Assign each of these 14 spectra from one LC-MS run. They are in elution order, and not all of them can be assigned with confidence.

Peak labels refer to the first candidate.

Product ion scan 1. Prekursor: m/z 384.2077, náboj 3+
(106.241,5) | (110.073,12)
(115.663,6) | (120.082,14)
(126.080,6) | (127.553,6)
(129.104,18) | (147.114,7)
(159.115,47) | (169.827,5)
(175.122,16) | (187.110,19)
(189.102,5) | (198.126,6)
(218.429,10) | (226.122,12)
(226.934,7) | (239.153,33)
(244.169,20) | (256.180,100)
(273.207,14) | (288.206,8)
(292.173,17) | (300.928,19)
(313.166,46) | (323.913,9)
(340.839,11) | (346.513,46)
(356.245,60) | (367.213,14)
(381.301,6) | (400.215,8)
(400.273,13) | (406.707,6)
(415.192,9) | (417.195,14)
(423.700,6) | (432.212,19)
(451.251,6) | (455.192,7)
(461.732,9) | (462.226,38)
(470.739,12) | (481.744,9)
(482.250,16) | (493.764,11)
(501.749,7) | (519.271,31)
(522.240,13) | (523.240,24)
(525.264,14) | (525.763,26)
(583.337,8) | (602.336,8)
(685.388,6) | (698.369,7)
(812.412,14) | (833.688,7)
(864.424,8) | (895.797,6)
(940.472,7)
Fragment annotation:
175.122	y1
288.206	y2
583.337	y4
292.173	y4 2+
698.369	y5
812.412	y6
406.707	y6 2+
940.472	y7
470.739	y7 2+
519.271	y8 2+
346.513	y8 3+
432.212	b7 2+
461.732	y7-H2O 2+
462.226	y7-NH3 2+
423.700	b7-NH3 2+
110.073	imm H
Possible peptides:
1. IPQNDTH(cam)IR, 75%
Measured neutral mass: 1149.601 Da

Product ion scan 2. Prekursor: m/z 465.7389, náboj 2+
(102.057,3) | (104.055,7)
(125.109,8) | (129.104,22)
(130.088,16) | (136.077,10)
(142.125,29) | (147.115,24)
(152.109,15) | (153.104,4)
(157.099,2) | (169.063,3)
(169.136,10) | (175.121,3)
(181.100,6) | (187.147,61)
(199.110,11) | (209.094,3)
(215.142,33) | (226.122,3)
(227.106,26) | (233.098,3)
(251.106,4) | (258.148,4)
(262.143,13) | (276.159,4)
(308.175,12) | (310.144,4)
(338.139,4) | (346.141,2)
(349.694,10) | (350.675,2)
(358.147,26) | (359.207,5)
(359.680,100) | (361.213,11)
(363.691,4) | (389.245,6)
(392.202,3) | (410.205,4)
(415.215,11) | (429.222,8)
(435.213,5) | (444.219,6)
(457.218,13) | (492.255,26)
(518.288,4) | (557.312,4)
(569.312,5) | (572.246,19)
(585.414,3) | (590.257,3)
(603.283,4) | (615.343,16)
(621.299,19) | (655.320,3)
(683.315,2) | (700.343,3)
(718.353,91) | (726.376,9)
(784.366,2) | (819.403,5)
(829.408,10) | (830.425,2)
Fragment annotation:
147.115	y1
276.159	y2
389.245	y3
518.288	y4
615.343	y5
308.175	y5 2+
349.694	y6 2+
415.215	y7 2+
233.098	b2
655.320	b6
784.366	b7
129.104	y1-H2O
130.088	y1-NH3
258.148	y2-H2O
102.057	imm E
104.055	imm M
Possible peptides:
1. TMT(-h2o)PELEK, 90%
Monoisotopic mass: 929.4528 Da | Bond coverage: 7 of 7 | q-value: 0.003 | Measured neutral mass: 929.463 Da

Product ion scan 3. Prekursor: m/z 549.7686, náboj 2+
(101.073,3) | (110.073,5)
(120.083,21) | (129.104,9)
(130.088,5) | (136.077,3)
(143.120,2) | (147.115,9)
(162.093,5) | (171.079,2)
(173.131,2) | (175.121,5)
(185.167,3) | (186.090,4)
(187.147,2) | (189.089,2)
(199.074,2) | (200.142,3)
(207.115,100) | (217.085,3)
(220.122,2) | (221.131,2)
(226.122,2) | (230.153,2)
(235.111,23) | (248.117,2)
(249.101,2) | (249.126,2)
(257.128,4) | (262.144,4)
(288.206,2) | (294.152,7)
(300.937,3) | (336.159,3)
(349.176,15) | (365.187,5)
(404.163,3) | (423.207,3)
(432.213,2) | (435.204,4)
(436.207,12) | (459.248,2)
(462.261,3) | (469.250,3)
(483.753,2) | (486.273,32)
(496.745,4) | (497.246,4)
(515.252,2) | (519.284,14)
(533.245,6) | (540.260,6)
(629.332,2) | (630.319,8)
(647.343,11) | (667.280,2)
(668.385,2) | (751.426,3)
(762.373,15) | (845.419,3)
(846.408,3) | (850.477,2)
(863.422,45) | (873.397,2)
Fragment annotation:
147.115	y1
262.144	y2
349.176	y3
462.261	y4
519.284	y5
647.343	y6
762.373	y7
863.422	y8
432.213	y8 2+
235.111	b2
336.159	b3
129.104	y1-H2O
130.088	y1-NH3
629.332	y6-H2O
630.319	y6-NH3
423.207	y8-H2O 2+
496.745	y9-H2O 2+
207.115	a2
540.260	parent-H2O 2+
186.090	QG internal
189.089	TD-CO internal
199.074	TD-H2O internal
217.085	TD internal
221.131	FT-CO internal
249.126	FT internal
101.073	imm Q
120.083	imm F
497.246	y9-H2O 2+ isotope
Possible peptides:
1. SFTDQGLSDK selected as M+1, 99%
Monoisotopic mass: 1096.5037 Da | Bond coverage: 8 of 9 | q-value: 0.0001 | Measured neutral mass: 1097.523 Da (M+1 peak)

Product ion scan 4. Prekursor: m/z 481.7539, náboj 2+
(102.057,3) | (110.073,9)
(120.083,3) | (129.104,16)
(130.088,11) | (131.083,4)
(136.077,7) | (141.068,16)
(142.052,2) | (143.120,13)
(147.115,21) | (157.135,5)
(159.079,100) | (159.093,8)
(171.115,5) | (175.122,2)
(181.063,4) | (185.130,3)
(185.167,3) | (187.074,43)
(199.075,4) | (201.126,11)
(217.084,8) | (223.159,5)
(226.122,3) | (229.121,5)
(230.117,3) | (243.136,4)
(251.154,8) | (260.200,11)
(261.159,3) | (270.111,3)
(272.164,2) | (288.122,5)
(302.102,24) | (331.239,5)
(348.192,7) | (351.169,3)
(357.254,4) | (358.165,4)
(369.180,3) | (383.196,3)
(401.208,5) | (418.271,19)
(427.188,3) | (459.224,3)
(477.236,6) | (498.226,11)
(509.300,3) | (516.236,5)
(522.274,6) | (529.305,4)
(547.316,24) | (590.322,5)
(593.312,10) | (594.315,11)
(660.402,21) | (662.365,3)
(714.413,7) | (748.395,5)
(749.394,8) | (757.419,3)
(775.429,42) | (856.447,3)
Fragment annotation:
147.115	y1
260.200	y2
331.239	y3
418.271	y4
547.316	y5
660.402	y6
775.429	y7
187.074	b2
302.102	b3
129.104	y1-H2O
130.088	y1-NH3
201.126	y4-NH3 2+
529.305	y5-H2O
757.419	y7-H2O
159.079	a2
157.135	AI-CO internal
185.130	AI internal
199.075	ES-H2O internal
217.084	ES internal
229.121	DL internal
243.136	LE internal
270.111	ESA-H2O internal
272.164	SAI internal
288.122	ESA internal
358.165	DLE internal
401.208	LESA internal
102.057	imm E
Possible peptides:
1. DADLESAIK selected as M+1, 99%
Monoisotopic mass: 960.4764 Da | Bond coverage: 7 of 8 | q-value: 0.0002 | Measured neutral mass: 961.493 Da (M+1 peak)

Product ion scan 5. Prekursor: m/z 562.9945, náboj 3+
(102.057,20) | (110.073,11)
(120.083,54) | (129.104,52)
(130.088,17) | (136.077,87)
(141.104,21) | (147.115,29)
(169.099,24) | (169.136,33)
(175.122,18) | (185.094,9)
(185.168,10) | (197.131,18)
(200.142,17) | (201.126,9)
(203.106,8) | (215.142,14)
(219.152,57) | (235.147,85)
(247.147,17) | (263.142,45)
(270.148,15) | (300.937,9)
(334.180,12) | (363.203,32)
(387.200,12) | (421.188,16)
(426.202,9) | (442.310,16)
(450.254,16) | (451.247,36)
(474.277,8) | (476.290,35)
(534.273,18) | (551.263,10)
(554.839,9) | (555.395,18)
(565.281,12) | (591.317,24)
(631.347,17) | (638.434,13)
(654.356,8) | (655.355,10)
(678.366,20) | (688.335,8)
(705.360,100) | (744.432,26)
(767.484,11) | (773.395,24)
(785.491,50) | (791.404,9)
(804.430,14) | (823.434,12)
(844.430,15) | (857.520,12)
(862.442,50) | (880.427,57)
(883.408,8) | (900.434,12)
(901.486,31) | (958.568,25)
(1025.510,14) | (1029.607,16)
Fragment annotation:
175.122	y1
363.203	y3
476.290	y4
591.317	y5
705.360	y6
804.430	y7
901.486	y8
451.247	y8 2+
442.310	b4
555.395	b5
785.491	b7
688.335	y6-NH3
638.434	b6-H2O
767.484	b7-H2O
426.202	PVND internal
102.057	imm E
Possible peptides:
1. KVTIITEPVNDISTR selected as M+1, 99%
Monoisotopic mass: 1684.9359 Da | Bond coverage: 9 of 14 | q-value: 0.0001 | Measured neutral mass: 1685.962 Da (M+1 peak)

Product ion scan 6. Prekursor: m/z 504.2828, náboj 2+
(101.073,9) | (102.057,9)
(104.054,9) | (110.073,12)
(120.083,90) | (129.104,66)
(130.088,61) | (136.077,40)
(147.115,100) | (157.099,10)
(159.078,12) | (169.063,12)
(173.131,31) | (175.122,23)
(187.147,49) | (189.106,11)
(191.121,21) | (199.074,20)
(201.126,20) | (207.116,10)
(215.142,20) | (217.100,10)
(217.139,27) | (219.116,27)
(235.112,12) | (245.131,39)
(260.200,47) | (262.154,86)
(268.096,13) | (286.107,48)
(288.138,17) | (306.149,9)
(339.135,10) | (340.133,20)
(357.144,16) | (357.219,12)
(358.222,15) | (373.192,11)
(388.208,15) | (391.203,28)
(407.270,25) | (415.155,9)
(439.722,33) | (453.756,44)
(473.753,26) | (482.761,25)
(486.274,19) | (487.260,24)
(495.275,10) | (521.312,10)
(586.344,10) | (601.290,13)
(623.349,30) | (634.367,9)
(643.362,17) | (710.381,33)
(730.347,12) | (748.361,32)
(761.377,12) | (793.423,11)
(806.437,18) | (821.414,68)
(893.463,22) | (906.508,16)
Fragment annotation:
147.115	y1
260.200	y2
407.270	y3
623.349	y5
710.381	y6
793.423	y7
906.508	y8
453.756	y8 2+
215.142	b2
601.290	b6
748.361	b7
129.104	y1-H2O
130.088	y1-NH3
388.208	y7-H2O 2+
730.347	b7-H2O
187.147	a2
495.275	parent-H2O 2+
102.057	imm E
120.083	imm F
Possible peptides:
1. TLT(-h2o)SSEFLK, 90%
Monoisotopic mass: 1006.5335 Da | Bond coverage: 7 of 8 | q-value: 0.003 | Measured neutral mass: 1006.551 Da

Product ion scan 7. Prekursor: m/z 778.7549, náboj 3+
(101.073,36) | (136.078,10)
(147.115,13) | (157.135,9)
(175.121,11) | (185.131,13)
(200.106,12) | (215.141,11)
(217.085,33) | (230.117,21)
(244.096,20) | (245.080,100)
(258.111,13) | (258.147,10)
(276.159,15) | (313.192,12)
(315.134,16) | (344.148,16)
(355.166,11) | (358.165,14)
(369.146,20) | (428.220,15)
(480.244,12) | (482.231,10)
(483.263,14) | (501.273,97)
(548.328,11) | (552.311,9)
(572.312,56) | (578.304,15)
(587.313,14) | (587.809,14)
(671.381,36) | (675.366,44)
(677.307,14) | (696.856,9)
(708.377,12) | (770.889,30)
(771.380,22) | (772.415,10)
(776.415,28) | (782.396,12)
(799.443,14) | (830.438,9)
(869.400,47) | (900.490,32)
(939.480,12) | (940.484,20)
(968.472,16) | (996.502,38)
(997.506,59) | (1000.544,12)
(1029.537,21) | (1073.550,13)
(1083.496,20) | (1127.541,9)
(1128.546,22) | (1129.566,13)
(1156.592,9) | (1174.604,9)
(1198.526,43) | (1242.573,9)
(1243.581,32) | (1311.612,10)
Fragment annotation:
147.115	y1
276.159	y2
501.273	y5
572.312	y6
671.381	y7
799.443	y8
900.490	y9
1029.537	y10
258.111	b2
258.147	y2-H2O
483.263	y5-H2O
369.146	b3-NH3
482.231	b4-NH3
708.377	b6-H2O
480.244	b9-H2O 2+
1073.550	b10-NH3
1174.604	b11-NH3
587.313	b11-H2O 2+
587.809	b11-NH3 2+
101.073	a1
230.117	a2
772.415	parent-H2O 3+
355.166	PGAE internal
Possible peptides:
1. QEQLINHGGITLETQVAPGAEK selected as M+1, 90%
Monoisotopic mass: 2332.2023 Da | Bond coverage: 9 of 21 | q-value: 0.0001 | Measured neutral mass: 2333.243 Da (M+1 peak)

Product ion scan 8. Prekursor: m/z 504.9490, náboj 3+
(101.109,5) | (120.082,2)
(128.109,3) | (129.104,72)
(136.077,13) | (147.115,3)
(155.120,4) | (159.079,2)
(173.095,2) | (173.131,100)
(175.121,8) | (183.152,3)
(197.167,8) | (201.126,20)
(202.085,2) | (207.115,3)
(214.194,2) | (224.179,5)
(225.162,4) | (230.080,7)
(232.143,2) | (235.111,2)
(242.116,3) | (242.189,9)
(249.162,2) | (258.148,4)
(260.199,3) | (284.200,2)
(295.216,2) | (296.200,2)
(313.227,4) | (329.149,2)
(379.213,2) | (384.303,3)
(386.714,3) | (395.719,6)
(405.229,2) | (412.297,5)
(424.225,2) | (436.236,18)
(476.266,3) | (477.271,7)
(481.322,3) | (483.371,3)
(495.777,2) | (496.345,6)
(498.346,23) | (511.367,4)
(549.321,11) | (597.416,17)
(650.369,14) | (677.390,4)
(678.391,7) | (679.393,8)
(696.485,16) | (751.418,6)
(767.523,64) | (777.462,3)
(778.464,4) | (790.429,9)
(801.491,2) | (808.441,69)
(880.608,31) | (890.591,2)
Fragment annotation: nothing assigned
Possible peptides: unassigned
Measured neutral mass: 1511.825 Da

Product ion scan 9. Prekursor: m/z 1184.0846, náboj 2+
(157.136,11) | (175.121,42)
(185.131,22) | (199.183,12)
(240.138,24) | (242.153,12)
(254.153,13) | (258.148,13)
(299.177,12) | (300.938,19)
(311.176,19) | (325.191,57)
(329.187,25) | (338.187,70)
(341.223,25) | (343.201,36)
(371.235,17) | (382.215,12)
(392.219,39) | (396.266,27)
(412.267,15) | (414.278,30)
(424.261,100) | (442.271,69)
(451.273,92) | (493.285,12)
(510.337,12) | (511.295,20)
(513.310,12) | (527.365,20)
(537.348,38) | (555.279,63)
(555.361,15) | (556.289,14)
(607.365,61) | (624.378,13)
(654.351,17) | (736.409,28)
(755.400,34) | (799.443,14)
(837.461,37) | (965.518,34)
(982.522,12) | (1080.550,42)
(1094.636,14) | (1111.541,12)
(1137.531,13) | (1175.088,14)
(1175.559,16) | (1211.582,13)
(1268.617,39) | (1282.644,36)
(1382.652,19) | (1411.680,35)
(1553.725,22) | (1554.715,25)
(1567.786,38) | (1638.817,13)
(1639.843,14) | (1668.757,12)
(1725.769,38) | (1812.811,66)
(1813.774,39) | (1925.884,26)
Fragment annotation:
175.121	y1
338.187	y2
451.273	y3
607.365	y5
736.409	y6
837.461	y7
965.518	y8
1080.550	y9
1211.582	y10
1268.617	y11
1382.652	y12
1553.725	y14
1668.757	y15
1725.769	y16
1812.811	y17
1925.884	y18
185.131	b2
242.153	b3
343.201	b4
442.271	b5
555.361	b6
325.191	b4-H2O
424.261	b5-H2O
537.348	b6-H2O
624.378	b7-H2O
157.136	a2
414.278	a5
527.365	a6
1175.088	parent-H2O 2+
1175.559	parent-NH3 2+
240.138	GTV-H2O internal
258.148	GTV internal
371.235	LGTV internal
Possible peptides:
1. ALGTVISGN(deam)GNNGMDQTEGVIYR, 85%
2. ALGTVISGNGN(deam)NGMDQTEGVIYR, 10%
Too few site-determining ions to place the modification firmly.
Monoisotopic mass: 2366.1172 Da | Bond coverage: 19 of 22 | Measured neutral mass: 2366.155 Da

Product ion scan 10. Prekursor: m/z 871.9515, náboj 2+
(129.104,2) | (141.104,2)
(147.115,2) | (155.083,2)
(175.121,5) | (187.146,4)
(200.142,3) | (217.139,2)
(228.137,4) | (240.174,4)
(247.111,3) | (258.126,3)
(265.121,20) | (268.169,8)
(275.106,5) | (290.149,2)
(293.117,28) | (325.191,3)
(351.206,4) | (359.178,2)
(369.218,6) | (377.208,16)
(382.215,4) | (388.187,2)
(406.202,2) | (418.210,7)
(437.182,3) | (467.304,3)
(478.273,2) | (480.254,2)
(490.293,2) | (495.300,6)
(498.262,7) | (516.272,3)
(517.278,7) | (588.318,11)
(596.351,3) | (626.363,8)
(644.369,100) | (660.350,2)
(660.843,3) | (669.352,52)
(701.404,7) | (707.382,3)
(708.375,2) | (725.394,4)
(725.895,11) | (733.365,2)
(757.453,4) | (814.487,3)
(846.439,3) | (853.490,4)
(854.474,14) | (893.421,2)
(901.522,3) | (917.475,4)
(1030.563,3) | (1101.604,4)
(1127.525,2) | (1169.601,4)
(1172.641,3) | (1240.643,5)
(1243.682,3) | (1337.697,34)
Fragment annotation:
175.121	y1
290.149	y2
418.210	y3
517.278	y4
588.318	y5
701.404	y6
814.487	y7
901.522	y8
1169.601	y11
1240.643	y12
1337.697	y13
669.352	y13 2+
725.895	y14 2+
293.117	b2
406.202	b3
660.350	y13-H2O 2+
660.843	y13-NH3 2+
275.106	b2-H2O
388.187	b3-H2O
265.121	a2
200.142	VQ-CO internal
228.137	VQ internal
437.182	PAD(-h2o)GN internal
Possible peptides:
1. EYLPAD(-h2o)GNSLLAVQDR, 85%
Monoisotopic mass: 1741.8635 Da | Bond coverage: 12 of 15 | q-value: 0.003 | Measured neutral mass: 1741.888 Da

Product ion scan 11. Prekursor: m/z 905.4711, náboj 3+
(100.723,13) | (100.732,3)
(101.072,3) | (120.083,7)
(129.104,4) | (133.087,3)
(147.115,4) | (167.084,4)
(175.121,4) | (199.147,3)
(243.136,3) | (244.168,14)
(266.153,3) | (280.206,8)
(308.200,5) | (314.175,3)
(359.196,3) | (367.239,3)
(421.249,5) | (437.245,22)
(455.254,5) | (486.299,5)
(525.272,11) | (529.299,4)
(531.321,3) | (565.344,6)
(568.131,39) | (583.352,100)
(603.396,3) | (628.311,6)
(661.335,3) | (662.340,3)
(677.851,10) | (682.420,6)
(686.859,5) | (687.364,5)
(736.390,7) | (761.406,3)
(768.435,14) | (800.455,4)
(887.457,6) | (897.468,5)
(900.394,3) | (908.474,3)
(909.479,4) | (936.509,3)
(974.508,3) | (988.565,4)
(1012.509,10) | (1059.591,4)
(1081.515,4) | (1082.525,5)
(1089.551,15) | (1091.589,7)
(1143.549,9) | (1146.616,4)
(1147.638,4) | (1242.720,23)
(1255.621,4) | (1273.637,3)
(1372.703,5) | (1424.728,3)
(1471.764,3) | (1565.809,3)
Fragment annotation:
147.115	y1
244.168	y2
359.196	y3
768.435	y8
897.468	y9
1012.509	y10
1143.549	y11
529.299	b5
687.364	b7
800.455	b8
974.508	b10
1089.551	b11
1273.637	b13
1372.703	b14
686.859	b14 2+
1471.764	b15
736.390	b15 2+
129.104	y1-H2O
455.254	y4-NH3
662.340	y13-H2O 2+
120.083	b2-NH3 2+
1255.621	b13-H2O
628.311	b13-H2O 2+
677.851	b14-H2O 2+
525.272	PAAGLD internal
Possible peptides:
1. RVAMAGTLSSDPSVVVMDEPAAGLDPK selected as M+1, 99%
Monoisotopic mass: 2712.3463 Da | Bond coverage: 15 of 26 | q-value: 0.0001 | Measured neutral mass: 2713.391 Da (M+1 peak)

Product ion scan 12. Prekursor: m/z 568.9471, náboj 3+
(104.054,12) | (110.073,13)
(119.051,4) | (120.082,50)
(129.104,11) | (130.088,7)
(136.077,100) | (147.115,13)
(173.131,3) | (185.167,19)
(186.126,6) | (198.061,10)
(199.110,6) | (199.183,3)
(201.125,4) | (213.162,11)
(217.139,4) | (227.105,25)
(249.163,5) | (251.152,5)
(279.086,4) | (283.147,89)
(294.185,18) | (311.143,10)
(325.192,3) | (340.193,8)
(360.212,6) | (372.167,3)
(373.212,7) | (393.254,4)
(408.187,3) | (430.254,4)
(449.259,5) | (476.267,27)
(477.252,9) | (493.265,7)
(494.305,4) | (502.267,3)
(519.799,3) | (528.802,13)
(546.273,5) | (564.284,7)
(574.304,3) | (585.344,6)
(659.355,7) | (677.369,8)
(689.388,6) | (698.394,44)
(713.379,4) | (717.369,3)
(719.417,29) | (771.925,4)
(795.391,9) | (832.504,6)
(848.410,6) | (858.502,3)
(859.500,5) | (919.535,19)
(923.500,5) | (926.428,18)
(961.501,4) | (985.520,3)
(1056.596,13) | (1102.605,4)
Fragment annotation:
147.115	y1
373.212	y3
717.369	y6
848.410	y7
961.501	y8
713.379	y12 2+
279.086	b2
372.167	b6 2+
129.104	y1-H2O
130.088	y1-NH3
104.054	imm M
110.073	imm H
Possible peptides:
1. MM(ox)LDVHLMVMNPEK selected as M+1, 55%
2. M(ox)MLDVHLMVMNPEK selected as M+1, 15%
Too few site-determining ions to place the modification firmly.
Measured neutral mass: 1703.819 Da (M+1 peak)

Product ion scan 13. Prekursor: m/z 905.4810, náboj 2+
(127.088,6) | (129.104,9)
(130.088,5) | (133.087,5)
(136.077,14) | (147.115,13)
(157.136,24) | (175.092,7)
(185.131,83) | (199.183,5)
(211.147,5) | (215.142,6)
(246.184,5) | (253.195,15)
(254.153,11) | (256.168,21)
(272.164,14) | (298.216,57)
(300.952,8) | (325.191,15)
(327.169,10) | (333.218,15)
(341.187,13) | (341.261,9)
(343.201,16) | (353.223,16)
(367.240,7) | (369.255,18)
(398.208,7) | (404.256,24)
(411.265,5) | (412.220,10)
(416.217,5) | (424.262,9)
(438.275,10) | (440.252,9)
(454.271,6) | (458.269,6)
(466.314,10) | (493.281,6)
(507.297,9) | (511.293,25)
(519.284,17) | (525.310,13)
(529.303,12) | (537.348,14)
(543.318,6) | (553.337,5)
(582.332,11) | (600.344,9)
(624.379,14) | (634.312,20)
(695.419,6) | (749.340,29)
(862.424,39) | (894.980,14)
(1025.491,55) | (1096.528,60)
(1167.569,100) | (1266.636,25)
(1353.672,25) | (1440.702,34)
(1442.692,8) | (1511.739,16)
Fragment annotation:
147.115	y1
246.184	y2
333.218	y3
404.256	y4
519.284	y5
634.312	y6
749.340	y7
862.424	y8
1025.491	y9
1096.528	y10
1167.569	y11
1266.636	y12
1353.672	y13
1440.702	y14
1511.739	y15
185.131	b2
298.216	b3
369.255	b4
543.318	b6
129.104	y1-H2O
130.088	y1-NH3
438.275	b5-H2O
525.310	b6-H2O
624.379	b7-H2O
695.419	b8-H2O
157.136	a2
341.261	a4
254.153	LAS-H2O internal
256.168	ALA internal
272.164	LAS internal
343.201	ALAS internal
136.077	imm Y
Possible peptides:
1. IALASSVAAYLDDDASVK selected as M+1, 99%
Monoisotopic mass: 1807.9204 Da | Bond coverage: 16 of 17 | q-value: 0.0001 | Measured neutral mass: 1808.947 Da (M+1 peak)

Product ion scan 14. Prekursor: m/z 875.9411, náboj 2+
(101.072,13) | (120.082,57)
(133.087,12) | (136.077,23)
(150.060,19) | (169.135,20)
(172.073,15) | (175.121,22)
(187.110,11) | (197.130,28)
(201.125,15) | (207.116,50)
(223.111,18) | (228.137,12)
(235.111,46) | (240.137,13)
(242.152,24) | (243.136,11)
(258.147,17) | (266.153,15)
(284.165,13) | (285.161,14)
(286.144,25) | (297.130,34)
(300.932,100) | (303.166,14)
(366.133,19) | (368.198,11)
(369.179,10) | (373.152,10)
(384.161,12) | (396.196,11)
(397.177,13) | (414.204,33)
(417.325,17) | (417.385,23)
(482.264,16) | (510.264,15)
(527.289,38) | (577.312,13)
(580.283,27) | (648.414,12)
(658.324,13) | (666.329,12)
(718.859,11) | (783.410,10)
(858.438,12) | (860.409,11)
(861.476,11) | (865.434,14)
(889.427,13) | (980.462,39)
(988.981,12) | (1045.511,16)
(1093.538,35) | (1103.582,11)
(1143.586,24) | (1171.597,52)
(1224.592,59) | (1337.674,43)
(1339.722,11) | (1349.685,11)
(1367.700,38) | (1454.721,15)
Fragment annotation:
150.060	y1
297.130	y2
384.161	y3
580.283	y5
865.434	y7
980.462	y8
1093.538	y9
1224.592	y10
1337.674	y11
286.144	b3
414.204	b4
527.289	b5
658.324	b6
1171.597	b10
1367.700	b12
1454.721	b13
396.196	b4-H2O
397.177	b4-NH3
510.264	b5-NH3
1349.685	b12-H2O
718.859	b13-H2O 2+
258.147	a3
1339.722	a12
169.135	PV-CO internal
187.110	VS internal
197.130	PV internal
207.116	SF-CO internal
235.111	SF internal
242.152	LQ internal
266.153	PVS-H2O internal
284.165	PVS internal
101.072	imm Q
120.082	imm F
Possible peptides:
1. N(deam)GLQLMIDREPVSFM, 65%
2. NGLQ(deam)LMIDREPVSFM, 10%
Too few site-determining ions to place the modification firmly.
Measured neutral mass: 1749.868 Da

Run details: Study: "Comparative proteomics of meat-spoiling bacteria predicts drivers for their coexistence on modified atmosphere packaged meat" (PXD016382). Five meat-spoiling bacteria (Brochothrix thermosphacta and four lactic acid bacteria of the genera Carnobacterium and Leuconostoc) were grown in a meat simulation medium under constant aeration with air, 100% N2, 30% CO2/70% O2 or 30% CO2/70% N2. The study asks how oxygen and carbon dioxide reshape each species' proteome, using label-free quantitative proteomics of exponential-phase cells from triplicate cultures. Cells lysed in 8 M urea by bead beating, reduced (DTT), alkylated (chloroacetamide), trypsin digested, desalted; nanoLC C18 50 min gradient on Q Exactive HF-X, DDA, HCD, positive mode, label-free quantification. Experimental condition: material: bacterial cells; medium: meat simulation medium; time: exponential growth phase. For digestion, trypsin was used. Note that the data were acquired on Q Exactive HF-X with HCD fragmentation.